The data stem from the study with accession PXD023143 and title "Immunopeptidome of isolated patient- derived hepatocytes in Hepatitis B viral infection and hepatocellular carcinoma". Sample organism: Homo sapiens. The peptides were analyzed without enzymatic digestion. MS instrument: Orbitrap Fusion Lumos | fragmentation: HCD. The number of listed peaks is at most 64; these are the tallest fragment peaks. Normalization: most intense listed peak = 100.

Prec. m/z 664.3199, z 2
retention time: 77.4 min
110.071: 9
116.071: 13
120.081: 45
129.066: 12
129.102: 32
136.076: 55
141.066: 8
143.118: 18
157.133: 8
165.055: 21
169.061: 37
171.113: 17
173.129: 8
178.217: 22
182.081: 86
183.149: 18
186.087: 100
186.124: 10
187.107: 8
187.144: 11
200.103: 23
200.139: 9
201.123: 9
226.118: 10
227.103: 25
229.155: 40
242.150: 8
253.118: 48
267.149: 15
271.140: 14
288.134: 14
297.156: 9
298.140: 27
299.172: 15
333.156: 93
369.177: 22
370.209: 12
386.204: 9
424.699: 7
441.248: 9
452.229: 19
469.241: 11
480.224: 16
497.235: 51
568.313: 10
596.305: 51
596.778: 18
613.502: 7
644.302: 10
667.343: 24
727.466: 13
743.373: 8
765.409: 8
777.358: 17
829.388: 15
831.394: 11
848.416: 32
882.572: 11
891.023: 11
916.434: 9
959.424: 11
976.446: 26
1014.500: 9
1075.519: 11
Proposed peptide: GQFFPEAAQVAY
Match probability: 0.99
PTMs: none
Monoisotopic mass: 1326.6245 Da
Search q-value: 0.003
Taxon: Homo sapiens
Precursor neutral mass: 1326.625 Da
Annotation:
Imm-F 120.08
Imm-Y 136.08
int. VA-CO 143.12
b2-NH3 169.06
int. VA 171.11
y1 182.08
b2 186.09
int. AQ 200.10
int. PE 227.10
y2 253.12
int. AAQ 271.14
int. PEA 298.14
int. AQV 299.17
b3 333.16
int. PEAA 369.18
int. AAQV 370.21
a4 452.23
b4 480.22
int. PEAAQ 497.24
int. PEAAQV 596.31
b7 777.36
y8-NH3 831.39
y8 848.42
b9-NH3 959.42
b9 976.45
b10 1075.52